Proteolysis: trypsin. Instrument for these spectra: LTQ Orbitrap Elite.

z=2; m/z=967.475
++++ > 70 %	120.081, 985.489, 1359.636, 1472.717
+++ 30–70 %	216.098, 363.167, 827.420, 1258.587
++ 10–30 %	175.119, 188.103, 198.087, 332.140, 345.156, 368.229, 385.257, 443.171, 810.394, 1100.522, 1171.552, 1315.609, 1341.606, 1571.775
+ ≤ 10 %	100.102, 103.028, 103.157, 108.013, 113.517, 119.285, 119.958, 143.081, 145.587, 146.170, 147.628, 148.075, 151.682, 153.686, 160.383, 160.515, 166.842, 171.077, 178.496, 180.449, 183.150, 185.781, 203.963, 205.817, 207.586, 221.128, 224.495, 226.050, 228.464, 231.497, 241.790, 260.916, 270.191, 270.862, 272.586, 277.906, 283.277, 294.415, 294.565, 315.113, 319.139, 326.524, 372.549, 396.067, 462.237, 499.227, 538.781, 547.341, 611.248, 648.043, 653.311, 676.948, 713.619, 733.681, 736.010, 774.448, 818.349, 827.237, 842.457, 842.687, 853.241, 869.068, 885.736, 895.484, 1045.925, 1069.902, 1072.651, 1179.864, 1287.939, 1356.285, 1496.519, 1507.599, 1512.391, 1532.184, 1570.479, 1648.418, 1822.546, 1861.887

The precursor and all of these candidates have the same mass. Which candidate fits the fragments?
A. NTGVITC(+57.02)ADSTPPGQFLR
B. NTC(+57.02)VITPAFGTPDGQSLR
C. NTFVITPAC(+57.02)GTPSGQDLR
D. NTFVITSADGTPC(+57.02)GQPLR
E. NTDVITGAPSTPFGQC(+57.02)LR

Chosen: D (NTFVITSADGTPC(+57.02)GQPLR).

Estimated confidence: confident
Annotation: immonium F (120.081), y1 (175.119), a2 (188.103), b2-H2O (198.087), b2 (216.098), y2-H2O (270.191), internal PC(+57.02)G (315.113), b3-H2O (345.156), b3 (363.167), y3-NH3 (368.229), y3 (385.257), internal PC(+57.02)GQ (443.171), b4 (462.237), internal PC(+57.02)GQPL (653.311), y7-NH3 (810.394), y7 (827.420), y9 (985.489), y10 (1100.522), y11 (1171.552), y12 (1258.587), y13 (1359.636), y14 (1472.717), y15 (1571.775)